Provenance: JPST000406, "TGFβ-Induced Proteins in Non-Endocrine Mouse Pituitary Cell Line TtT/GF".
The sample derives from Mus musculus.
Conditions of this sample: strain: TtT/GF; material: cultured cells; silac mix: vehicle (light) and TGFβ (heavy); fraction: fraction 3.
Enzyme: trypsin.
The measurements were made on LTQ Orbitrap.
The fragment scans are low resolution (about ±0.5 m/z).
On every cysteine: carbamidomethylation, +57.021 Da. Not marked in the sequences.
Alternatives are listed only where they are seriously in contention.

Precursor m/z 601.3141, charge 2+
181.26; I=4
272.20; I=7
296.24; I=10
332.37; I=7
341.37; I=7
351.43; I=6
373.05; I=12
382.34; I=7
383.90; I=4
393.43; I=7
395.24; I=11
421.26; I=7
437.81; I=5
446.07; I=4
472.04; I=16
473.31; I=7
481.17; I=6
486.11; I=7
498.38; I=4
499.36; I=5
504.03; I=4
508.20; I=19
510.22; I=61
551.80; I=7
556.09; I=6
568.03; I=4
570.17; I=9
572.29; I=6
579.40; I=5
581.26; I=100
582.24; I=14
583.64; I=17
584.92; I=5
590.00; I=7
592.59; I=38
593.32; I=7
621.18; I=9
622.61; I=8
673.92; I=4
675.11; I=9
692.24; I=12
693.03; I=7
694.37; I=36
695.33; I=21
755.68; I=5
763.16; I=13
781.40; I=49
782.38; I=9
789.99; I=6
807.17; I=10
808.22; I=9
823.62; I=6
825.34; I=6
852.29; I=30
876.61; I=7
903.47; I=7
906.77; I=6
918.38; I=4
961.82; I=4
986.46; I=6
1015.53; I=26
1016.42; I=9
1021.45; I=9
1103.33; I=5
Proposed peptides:
  VSYASLADVDR[Label:13C(6)] (almost certain)
Chemical formula: C45[13C]6H82N14O19
Bonds covered: 10 of 10
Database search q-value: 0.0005
Organism: Mus musculus
Neutral mass: 1200.614 Da
Residues whose order the peaks leave open: none
Peak annotations: {"y2+": 296.24, "y3+": 395.24, "y4+": 510.22, "y5+": 581.26, "y6+": 694.37, "y7+": 781.40, "y8+": 852.29, "y9+": 1015.53, "y10++": 551.80, "b4+": 421.26, "b5+": 508.20, "b6+": 621.18, "b7+": 692.24, "b10+": 1021.45, "a6+": 593.32, "precursor-H2O++": 592.59, "y5+ iso1": 582.24, "y6+ iso1": 695.33, "y7+ iso1": 782.38, "y9+ iso1": 1016.42}